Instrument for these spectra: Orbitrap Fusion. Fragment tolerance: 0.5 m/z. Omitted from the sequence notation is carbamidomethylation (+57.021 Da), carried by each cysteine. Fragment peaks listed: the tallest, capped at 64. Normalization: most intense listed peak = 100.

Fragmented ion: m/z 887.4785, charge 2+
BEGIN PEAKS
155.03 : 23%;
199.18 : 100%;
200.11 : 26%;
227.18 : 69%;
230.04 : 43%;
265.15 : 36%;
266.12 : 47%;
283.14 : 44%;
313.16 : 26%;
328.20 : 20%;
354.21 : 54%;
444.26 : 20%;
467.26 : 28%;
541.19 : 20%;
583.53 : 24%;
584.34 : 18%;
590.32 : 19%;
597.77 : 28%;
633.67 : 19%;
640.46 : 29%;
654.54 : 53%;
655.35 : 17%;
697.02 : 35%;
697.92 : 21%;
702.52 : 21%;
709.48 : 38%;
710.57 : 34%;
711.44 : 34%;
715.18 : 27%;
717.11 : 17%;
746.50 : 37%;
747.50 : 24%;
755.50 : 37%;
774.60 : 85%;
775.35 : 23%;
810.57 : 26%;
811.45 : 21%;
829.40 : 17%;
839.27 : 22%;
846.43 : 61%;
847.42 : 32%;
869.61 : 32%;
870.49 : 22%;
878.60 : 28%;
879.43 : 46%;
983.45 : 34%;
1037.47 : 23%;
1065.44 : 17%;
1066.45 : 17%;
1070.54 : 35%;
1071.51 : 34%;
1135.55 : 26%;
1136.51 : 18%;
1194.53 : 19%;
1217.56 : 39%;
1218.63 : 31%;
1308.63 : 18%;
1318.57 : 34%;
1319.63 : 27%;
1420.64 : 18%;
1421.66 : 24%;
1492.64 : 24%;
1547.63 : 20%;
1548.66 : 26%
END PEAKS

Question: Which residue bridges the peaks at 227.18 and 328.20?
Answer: The spacing of 101.02 matches threonine (T), whose residue mass is 101.05.

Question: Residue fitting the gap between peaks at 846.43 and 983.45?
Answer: Difference 137.02, in line with histidine (H) (residue mass 137.06).

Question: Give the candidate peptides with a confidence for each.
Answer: LITQTFSHHNQLAQK[+8.0142]
Match confidence: 99%

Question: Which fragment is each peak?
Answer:
155.03,y1
199.18,a2
227.18,b2
265.15,y2-H2O
266.12,y2-NH3
283.14,y2
328.20,b3
354.21,y3
467.26,y4
590.32,b10++
654.54,b11++
709.48,y6
746.50,b13++
774.60,y13++
810.57,b14++
829.40,y7-NH3
846.43,y7
847.42,y7 isotope
878.60,precursor-H2O++
879.43,precursor-NH3++
983.45,y8
1037.47,a9
1065.44,b9
1070.54,y9
1217.56,y10
1218.63,y10 isotope
1318.57,y11
1319.63,y11 isotope
1420.64,b12
1547.63,y13